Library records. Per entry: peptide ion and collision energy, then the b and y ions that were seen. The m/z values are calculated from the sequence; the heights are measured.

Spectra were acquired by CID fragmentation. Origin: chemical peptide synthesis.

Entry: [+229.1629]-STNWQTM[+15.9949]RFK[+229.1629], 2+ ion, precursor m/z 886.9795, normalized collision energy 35
317.202 2 b1
376.276 6 y1
418.250 2 b2
523.344 5 y2
532.293 5 b3
621.337 1 y7^2
625.811 2 b8^2
679.445 4 y3
699.345 2 b9^2
718.372 5 b4
728.882 2 y9^2
826.481 4 y4
846.431 100 b5
927.528 3 y5
947.478 3 b6
1055.587 3 y6
1241.666 2 y7
1250.615 2 b8
1355.709 1 y8
1397.683 2 b9
1456.757 1 y9

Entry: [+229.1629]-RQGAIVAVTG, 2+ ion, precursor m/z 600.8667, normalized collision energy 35
177.087 1 y2
276.155 1 y3
378.240 6 b5^2
386.271 2 b1
427.774 27 b6^2
446.261 1 y5
463.293 100 b7^2
512.827 96 b8^2
514.330 5 b2
559.345 3 y6
563.351 64 b9^2
571.351 10 b3
642.388 5 b4
687.404 1 y8
755.473 8 b5
815.462 1 y9
854.541 9 b6
925.578 24 b7
1024.646 12 b8

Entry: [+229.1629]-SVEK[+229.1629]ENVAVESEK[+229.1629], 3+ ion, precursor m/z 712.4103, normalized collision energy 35
317.202 2 b1
376.276 11 y1
416.271 2 b2
451.789 3 b4^2
505.318 7 y2
516.310 14 b5^2
545.313 7 b3
573.332 26 b6^2
592.350 27 y3
622.866 44 b7^2
658.385 100 b8^2
721.393 20 y4
772.440 36 b10^2
795.959 8 y10^2
815.956 11 b11^2
820.461 22 y5
860.480 5 y11^2
880.478 12 b12^2
891.498 23 y6
910.014 7 y12^2
990.567 47 y7
1104.610 5 y8
1244.725 1 b7
1315.762 2 b8
1414.831 1 b9

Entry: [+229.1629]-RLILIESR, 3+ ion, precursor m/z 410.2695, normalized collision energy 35
175.119 4 y1
193.639 5 b1^2
250.181 3 b2^2
262.151 57 y2
306.723 5 b3^2
309.184 1 y5^2
363.265 10 b4^2
386.271 1 b1
391.194 10 y3
419.807 14 b5^2
484.329 100 b6^2
504.278 14 y4
527.845 12 b7^2
617.362 7 y5
725.523 2 b4
730.446 2 y6
838.608 1 b5
843.530 1 y7

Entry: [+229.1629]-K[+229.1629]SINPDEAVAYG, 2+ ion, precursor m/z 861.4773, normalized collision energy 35
557.337 23 b6^2
587.428 1 b1
621.858 18 b7^2
657.377 53 b8^2
706.911 47 b9^2
742.430 100 b10^2
787.544 2 b3
821.368 1 y8
823.961 30 b11^2
901.587 6 b4
1113.667 2 b6
1242.709 1 b7
1313.747 2 b8
1412.815 1 b9

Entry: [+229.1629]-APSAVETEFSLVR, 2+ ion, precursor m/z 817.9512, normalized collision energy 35
274.187 1 y2
301.207 23 b1
387.271 2 y3
398.260 2 b2
474.303 3 y4
485.292 5 b3
556.329 13 b4
619.325 3 y11^2
621.372 24 y5
655.398 12 b5
667.851 8 y12^2
750.414 13 y6
784.440 21 b6
851.462 22 y7
885.488 6 b7
980.505 14 y8
1014.531 20 b8
1079.573 12 y9
1150.610 5 y10
1161.599 6 b9
1237.642 3 y11
1248.631 4 b10
1334.695 100 y12
1361.715 3 b11
1460.783 8 b12

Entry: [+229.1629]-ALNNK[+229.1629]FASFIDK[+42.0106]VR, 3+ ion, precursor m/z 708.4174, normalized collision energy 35
274.187 1 y2
301.207 7 b1
414.291 5 b2
444.293 49 y3
500.321 19 b5^2
528.334 5 b3
559.320 5 y4
573.855 27 b6^2
609.374 24 b7^2
642.377 4 b4
652.890 13 b8^2
672.404 8 y5
726.424 20 b9^2
741.438 10 y10^2
782.966 13 b10^2
798.459 7 y11^2
819.472 7 y6
840.480 100 b11^2
855.480 11 y12^2
906.504 18 y7
912.022 26 y13^2
925.532 20 b12^2
975.067 34 b13^2
977.541 16 y8
999.635 2 b5
1124.610 10 y9

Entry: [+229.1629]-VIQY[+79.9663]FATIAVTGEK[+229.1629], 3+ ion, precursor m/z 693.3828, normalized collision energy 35
376.276 40 y1
473.792 4 y7^2
505.318 40 y2
524.316 5 y8^2
559.835 4 y9^2
562.340 100 y3
570.381 4 b3
633.369 5 y10^2
663.387 47 y4
754.884 2 y11^2
762.456 15 y5
813.411 2 b4
833.493 11 y6
946.577 2 y7
960.479 2 b5
1031.516 4 b6
1132.564 4 b7
1245.648 4 b8